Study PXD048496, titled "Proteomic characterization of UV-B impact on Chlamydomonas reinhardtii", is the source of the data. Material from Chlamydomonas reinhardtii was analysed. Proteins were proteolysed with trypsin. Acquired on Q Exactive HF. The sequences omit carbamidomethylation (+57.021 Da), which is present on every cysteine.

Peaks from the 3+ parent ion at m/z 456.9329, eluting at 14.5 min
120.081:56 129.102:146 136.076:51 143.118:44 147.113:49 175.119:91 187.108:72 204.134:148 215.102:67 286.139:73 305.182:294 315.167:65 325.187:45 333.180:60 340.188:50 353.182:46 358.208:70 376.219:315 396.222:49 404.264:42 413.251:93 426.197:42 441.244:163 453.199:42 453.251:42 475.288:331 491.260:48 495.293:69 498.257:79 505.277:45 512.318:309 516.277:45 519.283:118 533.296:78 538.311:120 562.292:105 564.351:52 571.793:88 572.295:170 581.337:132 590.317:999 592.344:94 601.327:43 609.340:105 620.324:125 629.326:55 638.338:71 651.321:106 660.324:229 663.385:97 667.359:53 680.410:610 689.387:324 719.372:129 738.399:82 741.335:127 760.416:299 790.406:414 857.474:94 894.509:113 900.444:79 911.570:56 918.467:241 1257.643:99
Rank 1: VKVNAPAVDVATGK (99%)
Modifications: none
Monoisotopic mass: 1367.7773 Da
Mass error: -0.3 ppm
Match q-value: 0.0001
Organism: Chlamydomonas reinhardtii
Residues whose order the peaks leave open: V1-A5
Assignments: 129.102 [y1-H2O] | 147.113 [y1] | 187.108 [y2-NH3] | 204.134 [y2] | 215.102 [int(VD)] | 286.139 [int(AVD)] | 305.182 [y3] | 358.208 [y4-H2O] | 376.219 [y4] | 413.251 [int(KVNA)] | 475.288 [y5] | 495.293 [b5-NH3] | 512.318 [b5] | 590.317 [y6] | 592.344 [b6-NH3] | 663.385 [b7-NH3] | 680.410 [b7] | 689.387 [y7] | 760.416 [y8] | 857.474 [y9] | 894.509 [b9]